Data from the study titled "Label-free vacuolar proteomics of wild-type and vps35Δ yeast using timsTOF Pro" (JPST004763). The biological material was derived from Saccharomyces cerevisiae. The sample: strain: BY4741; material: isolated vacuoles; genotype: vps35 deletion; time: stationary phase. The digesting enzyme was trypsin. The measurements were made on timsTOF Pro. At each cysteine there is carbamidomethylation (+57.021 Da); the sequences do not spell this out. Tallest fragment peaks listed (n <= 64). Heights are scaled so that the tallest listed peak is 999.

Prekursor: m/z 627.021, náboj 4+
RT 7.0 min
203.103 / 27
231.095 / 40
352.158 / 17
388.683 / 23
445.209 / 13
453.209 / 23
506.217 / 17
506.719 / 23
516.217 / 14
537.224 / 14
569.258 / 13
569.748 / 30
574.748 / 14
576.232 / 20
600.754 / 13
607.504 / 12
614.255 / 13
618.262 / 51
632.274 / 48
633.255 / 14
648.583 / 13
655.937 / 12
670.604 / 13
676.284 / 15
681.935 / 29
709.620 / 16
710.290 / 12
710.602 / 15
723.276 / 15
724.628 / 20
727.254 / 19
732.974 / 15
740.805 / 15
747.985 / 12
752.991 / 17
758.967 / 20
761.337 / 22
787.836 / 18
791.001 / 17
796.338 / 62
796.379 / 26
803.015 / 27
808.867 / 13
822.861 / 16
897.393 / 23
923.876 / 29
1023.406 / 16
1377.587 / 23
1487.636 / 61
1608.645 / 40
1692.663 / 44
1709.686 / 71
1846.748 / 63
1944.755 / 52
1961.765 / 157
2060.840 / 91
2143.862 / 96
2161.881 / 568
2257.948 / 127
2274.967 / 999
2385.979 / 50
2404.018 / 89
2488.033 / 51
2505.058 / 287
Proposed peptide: TEITVDHTEEDSHNHQNNNDR, 0.99
Mods: none
Chemical formula: C98H149N35O43
Bonds covered: 13 of 20
Protein: Manganese transporter SMF1 (SMF1, P38925)
Taxon: Saccharomyces cerevisiae
Order taken from the database: E9-D11, H15-Q16, N17-R21
Fragment matches: 632.274 [y5] | 897.393 [y7] | 506.217 [y8^2] | 574.748 [y9^2] | 618.262 [y10^2] | 1608.645 [y13] | 1709.686 [y14] | 1846.748 [y15] | 923.876 [y15^2] | 1961.765 [y16] | 2060.840 [y17] | 2161.881 [y18] | 2274.967 [y19] | 2404.018 [y20] | 231.095 [b2] | 796.379 [b7] | 614.255 [y5-H2O] | 1692.663 [y14-NH3] | 1944.755 [y16-NH3] | 2143.862 [y18-H2O] | 2257.948 [y19-NH3] | 2385.979 [y20-H2O] | 569.258 [b10-H2O^2] | 796.338 [b14-NH3^2] | 203.103 [a2] | 2505.058 [precursor] | 453.209 [int. TVDH]